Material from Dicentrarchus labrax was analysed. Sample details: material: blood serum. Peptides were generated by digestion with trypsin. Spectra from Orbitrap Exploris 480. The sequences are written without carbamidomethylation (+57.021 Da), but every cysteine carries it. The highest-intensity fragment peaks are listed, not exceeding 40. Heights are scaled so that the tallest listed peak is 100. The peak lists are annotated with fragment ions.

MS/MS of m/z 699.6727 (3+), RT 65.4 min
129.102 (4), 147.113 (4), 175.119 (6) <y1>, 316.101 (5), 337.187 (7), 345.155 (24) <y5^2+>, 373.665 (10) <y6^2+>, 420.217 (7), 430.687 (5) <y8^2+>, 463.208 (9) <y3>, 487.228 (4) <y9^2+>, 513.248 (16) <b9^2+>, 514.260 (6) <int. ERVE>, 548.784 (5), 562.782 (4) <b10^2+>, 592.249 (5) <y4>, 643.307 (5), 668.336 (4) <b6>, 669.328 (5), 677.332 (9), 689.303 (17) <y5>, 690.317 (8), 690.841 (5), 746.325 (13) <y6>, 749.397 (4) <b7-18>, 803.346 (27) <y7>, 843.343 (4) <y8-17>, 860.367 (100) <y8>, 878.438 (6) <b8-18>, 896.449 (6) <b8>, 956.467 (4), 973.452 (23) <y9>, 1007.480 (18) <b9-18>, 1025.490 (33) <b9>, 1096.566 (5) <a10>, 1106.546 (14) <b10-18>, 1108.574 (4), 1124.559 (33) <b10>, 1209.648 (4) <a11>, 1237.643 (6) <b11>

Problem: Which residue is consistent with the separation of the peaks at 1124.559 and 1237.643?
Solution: The observed gap, 113.084, agrees with the residue mass of leucine or isoleucine (L/I), 113.084.

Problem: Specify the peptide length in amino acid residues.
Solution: Its length is 19 residues.

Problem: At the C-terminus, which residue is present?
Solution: R = arginine.

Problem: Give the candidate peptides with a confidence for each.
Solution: EGPVERVEEVIGGGPECQR
Match confidence: 0.99

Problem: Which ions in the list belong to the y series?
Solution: y1, y3, y4, y5, y6, y7, y8 and y9.

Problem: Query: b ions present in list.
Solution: b6, b8, b9, b10 and b11.

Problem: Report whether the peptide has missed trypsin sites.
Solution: The number of missed sites is 1: after R6.